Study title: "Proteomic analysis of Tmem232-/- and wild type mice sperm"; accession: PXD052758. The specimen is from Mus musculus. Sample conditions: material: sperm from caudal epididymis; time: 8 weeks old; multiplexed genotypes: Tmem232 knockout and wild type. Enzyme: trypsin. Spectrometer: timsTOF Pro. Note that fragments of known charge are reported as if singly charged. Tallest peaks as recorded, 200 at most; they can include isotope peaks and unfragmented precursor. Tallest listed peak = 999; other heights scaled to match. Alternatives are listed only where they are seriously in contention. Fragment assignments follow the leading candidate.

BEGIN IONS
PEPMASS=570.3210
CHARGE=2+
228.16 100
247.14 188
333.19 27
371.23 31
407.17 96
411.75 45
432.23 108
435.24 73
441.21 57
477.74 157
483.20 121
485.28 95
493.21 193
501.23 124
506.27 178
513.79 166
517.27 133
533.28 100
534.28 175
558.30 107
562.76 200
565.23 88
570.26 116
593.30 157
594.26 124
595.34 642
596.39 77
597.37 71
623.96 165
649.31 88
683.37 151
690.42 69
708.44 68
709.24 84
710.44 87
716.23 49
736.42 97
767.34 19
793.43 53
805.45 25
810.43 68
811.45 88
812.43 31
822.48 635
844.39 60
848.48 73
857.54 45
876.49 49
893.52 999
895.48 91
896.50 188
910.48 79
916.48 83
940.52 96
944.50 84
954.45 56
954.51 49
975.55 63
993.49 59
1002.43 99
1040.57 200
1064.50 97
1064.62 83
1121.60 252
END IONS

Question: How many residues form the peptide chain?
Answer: 10 residues in total.

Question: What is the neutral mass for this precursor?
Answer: Evaluating 2 × (m/z − 1.00728) gives 1138.627 Da.

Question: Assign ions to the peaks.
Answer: 411.75 = y7(2+); 432.23 = b4; 595.34 = y5; 690.42 = y6-18; 708.44 = y6; 805.45 = y7-17; 822.48 = y7; 876.49 = y8-17; 893.52 = y8; 975.55 = b9-18; 1040.57 = y9

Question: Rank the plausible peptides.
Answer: VFANISFITK
Match confidence: very high, 99%

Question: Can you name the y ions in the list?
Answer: y5, y6, y7, y8 and y9.

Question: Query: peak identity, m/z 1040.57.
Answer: m/z 1040.57, ion y9, the last 9 residues (FANISFITK), charge 1+.

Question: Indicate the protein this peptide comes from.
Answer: Ankyrin repeat and EF-hand domain-containing protein 1 (Ankef1, Q9D2J7), residues 492 to 501.

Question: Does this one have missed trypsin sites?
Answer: Count: 0.